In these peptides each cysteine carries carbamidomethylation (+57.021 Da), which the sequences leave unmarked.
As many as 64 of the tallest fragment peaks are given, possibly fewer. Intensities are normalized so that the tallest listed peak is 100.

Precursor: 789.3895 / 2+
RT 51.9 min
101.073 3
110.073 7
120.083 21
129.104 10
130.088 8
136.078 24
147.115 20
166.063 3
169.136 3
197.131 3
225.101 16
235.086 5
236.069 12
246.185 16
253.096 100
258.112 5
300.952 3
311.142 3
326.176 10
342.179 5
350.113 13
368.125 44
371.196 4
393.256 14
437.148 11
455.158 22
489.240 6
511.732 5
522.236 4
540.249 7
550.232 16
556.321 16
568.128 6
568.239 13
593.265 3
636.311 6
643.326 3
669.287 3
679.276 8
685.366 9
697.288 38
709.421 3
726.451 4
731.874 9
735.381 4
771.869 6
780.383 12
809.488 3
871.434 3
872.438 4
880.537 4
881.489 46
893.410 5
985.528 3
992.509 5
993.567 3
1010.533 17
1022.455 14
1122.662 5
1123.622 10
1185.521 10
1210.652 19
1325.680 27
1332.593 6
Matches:
- DHDSLEPVEYFVK - 99%
Mods: none; Elemental formula: C72H104N16O24; Calculated mass: 1576.7409 Da; Share of listed intensity explained: 88%; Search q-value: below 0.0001; Protein: Uracil phosphoribosyltransferase (upp, A0A2R7ZYI6); Residues: 105-117; Species: Carnobacterium divergens; Measured neutral mass: 1576.764 Da; Residues whose order the peaks leave open: P7-V8
Marked peaks: 110.073 -> immonium H, 120.083 -> immonium F, 129.104 -> y(1)-H2O+, 130.088 -> y(1)-NH3+, 136.078 -> immonium Y, 147.115 -> y(1)+, 169.136 -> int(PV-CO), 197.131 -> int(PV), 225.101 -> a(2)+, 235.086 -> b(2)-H2O+, 246.185 -> y(2)+, 253.096 -> b(2)+, 311.142 -> int(YF), 326.176 -> int(EPV), 350.113 -> b(3)-H2O+, 368.125 -> b(3)+, 393.256 -> y(3)+, 437.148 -> b(4)-H2O+, 455.158 -> b(4)+, 489.240 -> int(PVEY), 511.732 -> b(9)++, 540.249 -> a(5)+, 550.232 -> b(5)-H2O+, 556.321 -> y(4)+, 568.239 -> b(5)+, 593.265 -> b(10)++, 636.311 -> int(PVEYF), 679.276 -> b(6)-H2O+, 685.366 -> y(5)+, 697.288 -> b(6)+, 731.874 -> y(12)++, 735.381 -> int(PVEYFV), 780.383 -> p-H2O++, 881.489 -> y(7)+, 893.410 -> b(8)+, 1010.533 -> y(8)+, 1022.455 -> b(9)+, 1123.622 -> y(9)+, 1185.521 -> b(10)+, 1210.652 -> y(10)+, 1325.680 -> y(11)+, 1332.593 -> b(11)+

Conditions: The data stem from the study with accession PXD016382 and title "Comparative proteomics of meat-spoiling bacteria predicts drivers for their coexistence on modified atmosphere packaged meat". Recorded for this sample: material: bacterial cells; medium: meat simulation medium; time: exponential growth phase. The enzyme used for digestion was trypsin. Fragment spectra were generated by HCD and measured on Q Exactive HF-X.